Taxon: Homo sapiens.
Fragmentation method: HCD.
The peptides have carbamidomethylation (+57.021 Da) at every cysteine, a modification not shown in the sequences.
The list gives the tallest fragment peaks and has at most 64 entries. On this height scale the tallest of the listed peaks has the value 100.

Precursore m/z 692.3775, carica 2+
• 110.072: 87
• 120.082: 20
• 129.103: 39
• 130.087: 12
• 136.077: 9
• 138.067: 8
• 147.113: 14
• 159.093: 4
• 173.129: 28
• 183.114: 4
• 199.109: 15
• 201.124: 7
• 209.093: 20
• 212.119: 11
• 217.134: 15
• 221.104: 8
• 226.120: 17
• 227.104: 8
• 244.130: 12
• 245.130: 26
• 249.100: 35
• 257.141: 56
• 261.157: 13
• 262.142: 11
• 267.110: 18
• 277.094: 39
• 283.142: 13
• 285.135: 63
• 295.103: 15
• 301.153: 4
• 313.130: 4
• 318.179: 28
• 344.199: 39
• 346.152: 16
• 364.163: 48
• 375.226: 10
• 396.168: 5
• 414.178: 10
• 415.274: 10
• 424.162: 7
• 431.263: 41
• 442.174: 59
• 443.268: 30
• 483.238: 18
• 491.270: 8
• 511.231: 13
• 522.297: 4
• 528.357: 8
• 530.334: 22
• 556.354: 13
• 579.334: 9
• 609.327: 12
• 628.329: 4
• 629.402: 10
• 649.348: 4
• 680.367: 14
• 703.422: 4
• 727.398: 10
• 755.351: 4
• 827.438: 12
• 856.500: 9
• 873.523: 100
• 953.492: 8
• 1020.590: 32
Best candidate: PEHFPFVVLGNK, probability 0.99
Precursor error: +4.2 ppm; Explained intensity: 73%; Bonds covered: 9 of 11; Protein: Ras-related protein Rab-9B (RAB9B, Q9NP90); Precursor neutral mass: 1382.740 Da; Residues whose order the peaks leave open: P1-E2, P5-F6
Peaks accounted for: 110.072 -> imm. H, 120.082 -> imm. F, 129.103 -> y1-H2O, 130.087 -> y1-NH3, 147.113 -> y1, 199.109 -> a2, 209.093 -> b2-H2O, 217.134 -> internal-FP-CO, 227.104 -> b2, 244.130 -> y2-NH3, 245.130 -> internal-FP, 249.100 -> internal-EH-H2O, 257.141 -> internal-HF-CO, 261.157 -> y2, 267.110 -> internal-EH, 285.135 -> internal-HF, 301.153 -> y3-NH3, 318.179 -> y3, 344.199 -> internal-PFV, 346.152 -> b3-H2O, 364.163 -> b3, 396.168 -> internal-EHF-H2O, 414.178 -> internal-EHF, 431.263 -> y4, 443.268 -> internal-PFVV, 483.238 -> a4, 491.270 -> internal-FPFV, 511.231 -> b4, 530.334 -> y5, 556.354 -> internal-PFVVL, 579.334 -> y10 2+, 629.402 -> y6, 755.351 -> b6, 856.500 -> y8-NH3, 873.523 -> y8, 953.492 -> b8, 1020.590 -> y9